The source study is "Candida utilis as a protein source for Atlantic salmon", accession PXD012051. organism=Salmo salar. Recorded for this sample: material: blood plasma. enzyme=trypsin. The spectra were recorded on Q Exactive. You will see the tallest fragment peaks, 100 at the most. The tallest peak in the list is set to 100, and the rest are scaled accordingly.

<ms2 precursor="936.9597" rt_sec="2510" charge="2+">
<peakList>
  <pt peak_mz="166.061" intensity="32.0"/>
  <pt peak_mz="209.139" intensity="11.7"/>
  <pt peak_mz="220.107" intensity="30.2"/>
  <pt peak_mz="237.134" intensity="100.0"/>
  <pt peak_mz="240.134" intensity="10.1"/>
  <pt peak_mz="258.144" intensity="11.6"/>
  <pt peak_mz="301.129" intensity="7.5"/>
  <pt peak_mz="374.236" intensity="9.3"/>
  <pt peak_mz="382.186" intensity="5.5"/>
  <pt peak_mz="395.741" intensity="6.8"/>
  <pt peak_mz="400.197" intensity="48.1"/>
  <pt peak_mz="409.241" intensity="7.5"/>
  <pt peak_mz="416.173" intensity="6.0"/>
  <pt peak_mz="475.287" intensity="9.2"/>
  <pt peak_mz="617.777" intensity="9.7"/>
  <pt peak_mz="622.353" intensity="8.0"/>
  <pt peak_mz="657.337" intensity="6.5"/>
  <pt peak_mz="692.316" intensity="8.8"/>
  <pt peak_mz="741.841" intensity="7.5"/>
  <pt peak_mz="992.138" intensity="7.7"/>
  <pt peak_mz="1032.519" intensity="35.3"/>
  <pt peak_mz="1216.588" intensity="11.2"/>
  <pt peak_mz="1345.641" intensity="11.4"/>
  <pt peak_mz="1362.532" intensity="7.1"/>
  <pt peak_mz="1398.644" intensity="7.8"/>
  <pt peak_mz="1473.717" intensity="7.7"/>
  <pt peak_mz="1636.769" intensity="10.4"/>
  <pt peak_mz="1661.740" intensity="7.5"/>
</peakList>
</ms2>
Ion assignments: 374.24 y3 +VQK | 475.29 y4 +T | 622.35 y5 +F | 1216.59 y10 | 1345.64 y11 +E | 1473.72 y12 +K | 1636.77 y13 +Y | 237.13 b2 +VH | 400.20 b3 +Y | 657.34 b5 +KE | 1398.64 b11 | 258.14 y2-NH3 | 382.19 b3-H2O | 617.78 b10-NH3 2+ | 741.84 b12-NH3 2+ | 209.14 a2 | 301.13 internal HY
ID: VHYKEYTDNTFTVQK
Estimated confidence: confident
PTMs: none; Elemental formula: C85H125N21O27; Precursor mass error: -0.3 ppm; Intensity explained: 64%; Bonds covered: 7 of 14; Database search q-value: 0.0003; From protein: ferroxidase (cp, A0A1S3KL83); Measured neutral mass: 1871.905 Da